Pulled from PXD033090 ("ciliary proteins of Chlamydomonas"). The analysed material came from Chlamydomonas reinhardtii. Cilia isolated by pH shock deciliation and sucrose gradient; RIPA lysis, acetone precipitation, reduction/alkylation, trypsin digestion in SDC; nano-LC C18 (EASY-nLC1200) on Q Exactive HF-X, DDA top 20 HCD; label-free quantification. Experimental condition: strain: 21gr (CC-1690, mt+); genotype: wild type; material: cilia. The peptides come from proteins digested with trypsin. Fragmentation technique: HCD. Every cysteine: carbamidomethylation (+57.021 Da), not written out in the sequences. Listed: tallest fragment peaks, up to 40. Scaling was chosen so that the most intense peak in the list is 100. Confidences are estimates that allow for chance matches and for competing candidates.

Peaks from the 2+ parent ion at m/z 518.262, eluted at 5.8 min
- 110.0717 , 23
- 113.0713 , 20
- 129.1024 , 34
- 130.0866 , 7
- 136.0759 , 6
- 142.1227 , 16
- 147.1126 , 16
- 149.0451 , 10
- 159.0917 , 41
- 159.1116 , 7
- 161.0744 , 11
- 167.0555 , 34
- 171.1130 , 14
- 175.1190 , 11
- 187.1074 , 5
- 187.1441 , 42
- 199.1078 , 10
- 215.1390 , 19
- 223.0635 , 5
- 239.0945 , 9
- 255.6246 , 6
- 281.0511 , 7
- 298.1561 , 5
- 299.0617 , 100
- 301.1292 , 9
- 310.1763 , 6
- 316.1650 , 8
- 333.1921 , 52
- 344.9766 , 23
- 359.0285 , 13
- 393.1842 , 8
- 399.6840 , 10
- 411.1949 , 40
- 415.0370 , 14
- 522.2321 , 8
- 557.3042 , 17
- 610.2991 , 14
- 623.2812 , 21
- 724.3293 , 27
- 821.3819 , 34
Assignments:
  147.1126 y1 +K
  522.2321 y4 +CQS
  623.2812 y5 +T
  724.3293 y6 +T
  821.3819 y7 +P
  411.1949 y7++
  215.1390 b2 +IT
  129.1024 y1-H2O
  130.0866 y1-NH3
  187.1441 a2
Matches:
* ITPTTCQSK: almost certain, 99%
Molecular formula: C42H74N12O16S; Monoisotopic mass: 1034.5066 Da; Matched intensity: 32%; Cleavages seen: 5 of 8; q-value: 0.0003; From protein: AAA+ ATPase domain-containing protein (CHLRE_14g627576v5, A0A2K3CYE9); Protein's organism: Chlamydomonas reinhardtii; Precursor neutral mass: 1034.509 Da; Specificity: one end was not made by the enzyme; Order not fixed by the main ion series: I1-T2, C6-S8